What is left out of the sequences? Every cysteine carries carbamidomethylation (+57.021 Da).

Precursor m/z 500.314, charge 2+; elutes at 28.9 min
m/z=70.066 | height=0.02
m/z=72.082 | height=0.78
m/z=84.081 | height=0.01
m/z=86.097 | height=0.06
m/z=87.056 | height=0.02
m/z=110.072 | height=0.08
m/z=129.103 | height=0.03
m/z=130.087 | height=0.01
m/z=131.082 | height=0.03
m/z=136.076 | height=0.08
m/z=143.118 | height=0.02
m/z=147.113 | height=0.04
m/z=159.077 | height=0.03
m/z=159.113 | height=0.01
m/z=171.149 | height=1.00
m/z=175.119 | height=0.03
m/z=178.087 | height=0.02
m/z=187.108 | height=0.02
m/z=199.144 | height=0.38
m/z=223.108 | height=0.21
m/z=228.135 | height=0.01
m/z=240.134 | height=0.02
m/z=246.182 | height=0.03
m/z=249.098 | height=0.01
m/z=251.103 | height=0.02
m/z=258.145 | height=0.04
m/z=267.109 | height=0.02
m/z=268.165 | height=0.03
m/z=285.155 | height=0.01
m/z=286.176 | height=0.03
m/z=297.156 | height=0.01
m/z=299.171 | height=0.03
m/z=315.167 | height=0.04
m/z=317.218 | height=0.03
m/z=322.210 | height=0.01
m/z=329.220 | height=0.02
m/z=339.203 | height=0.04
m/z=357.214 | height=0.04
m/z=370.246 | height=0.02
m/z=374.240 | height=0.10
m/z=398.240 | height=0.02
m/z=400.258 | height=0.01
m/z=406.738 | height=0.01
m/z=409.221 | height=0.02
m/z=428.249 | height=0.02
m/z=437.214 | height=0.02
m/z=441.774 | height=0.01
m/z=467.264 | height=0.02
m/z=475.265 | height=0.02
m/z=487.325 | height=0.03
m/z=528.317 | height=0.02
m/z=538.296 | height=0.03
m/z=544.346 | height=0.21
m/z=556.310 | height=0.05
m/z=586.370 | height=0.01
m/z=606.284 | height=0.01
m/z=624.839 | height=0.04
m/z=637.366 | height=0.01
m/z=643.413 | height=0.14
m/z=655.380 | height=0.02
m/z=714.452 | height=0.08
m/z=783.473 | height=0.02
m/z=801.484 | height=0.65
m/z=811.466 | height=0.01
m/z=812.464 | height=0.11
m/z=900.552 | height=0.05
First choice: VVSAVGIGAVK (0.99)
Protein match: Arginine--tRNA ligase (argS, Q7N565); Protein positions: 420-430; Protein's organism: Photorhabdus laumondii
Marked peaks: y1 147.113, y2 246.182, y3 317.218, y4 374.240, y5 487.325, y6 544.346, y7 643.413, y7²⁺ 322.210, y8 714.452, y9 801.484, y10 900.552, b2 199.144, b3 286.176, b4 357.214, y1-H2O 129.103, y1-NH3 130.087, y9-H2O 783.473, y10-H2O²⁺ 441.774, b3-H2O 268.165, b4-H2O 339.203, a2 171.149, a4 329.220, internal SA-CO 131.082, internal SA 159.077, internal VS-CO 159.113, internal VS 187.108, internal AVG 228.135, internal VSA-H2O 240.134, internal VSA 258.145, internal GIGA 299.171, internal SAVG 315.167, V immonium 72.082, K-NH3 immonium 84.081, L/I immonium 86.097

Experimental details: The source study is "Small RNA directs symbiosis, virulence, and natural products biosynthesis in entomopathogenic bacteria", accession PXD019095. Species: Photorhabdus laumondii. The study examines how the Hfq-dependent small RNA ArcZ controls specialized metabolite production in entomopathogenic bacteria by base-pairing with the mRNA of the repressor HexA. Label-free proteomics of bacterial cell pellets was used alongside transcriptomics to describe the regulon. enzyme=trypsin. MS used: Q Exactive.